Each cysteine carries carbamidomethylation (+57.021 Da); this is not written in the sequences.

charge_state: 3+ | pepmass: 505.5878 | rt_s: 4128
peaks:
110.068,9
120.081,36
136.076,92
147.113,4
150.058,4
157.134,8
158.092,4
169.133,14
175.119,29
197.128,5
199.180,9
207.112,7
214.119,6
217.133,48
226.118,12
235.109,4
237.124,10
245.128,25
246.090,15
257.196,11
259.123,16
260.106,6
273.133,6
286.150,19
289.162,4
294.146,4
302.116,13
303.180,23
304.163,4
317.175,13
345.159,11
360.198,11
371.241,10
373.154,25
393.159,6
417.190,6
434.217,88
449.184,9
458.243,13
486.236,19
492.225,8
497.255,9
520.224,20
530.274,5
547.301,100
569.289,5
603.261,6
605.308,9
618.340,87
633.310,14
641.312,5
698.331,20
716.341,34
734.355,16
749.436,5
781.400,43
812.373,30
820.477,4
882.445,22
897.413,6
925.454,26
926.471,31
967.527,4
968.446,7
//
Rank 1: FPGM[Oxidation]AITYALMQR
Match confidence: confident
Error: -0.4 ppm
Intensity explained: 70%
Bonds covered: 10 of 12
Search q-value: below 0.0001
Protein match: fumarate reductase (NADH) (SMACR_05782, A0A8S8ZKZ3)
Organism: Sordaria macrospora
Observed mass: 1513.742 Da
Stretches of unproven order: F1-P2, G3-M4
Peak labels:
547.301  y4
136.076  imm. Y
434.217  y3
618.340  y5
217.133  a2
781.400  y6
120.081  imm. F
716.341  b7-H2O
175.119  y1
245.128  b2
373.154  int(PGM[Oxidation]A)
303.180  y2
882.445  y7
520.224  b5
286.150  y2-NH3
486.236  int(PGM[Oxidation]AI)
734.355  b7
633.310  b6
302.116  int(PGM[Oxidation])
605.308  a6
449.184  b4
492.225  a5
968.446  b9
207.112  int(YA-CO)
260.106  int(MQ)
417.190  y3-NH3
897.413  b8
530.274  y4-NH3
235.109  int(YA)
158.092  y1-NH3

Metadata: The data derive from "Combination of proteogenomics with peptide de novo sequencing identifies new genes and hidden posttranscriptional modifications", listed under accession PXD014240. The sample was obtained from Sordaria macrospora. Sample details: strain: R19027 (wild type); genotype: wild type; genome: PRJNA391581; material: mycelium; time: 7 days; medium: BMM liquid medium; method: trypsin digestion, pH 8. The proteins underwent trypsin digestion.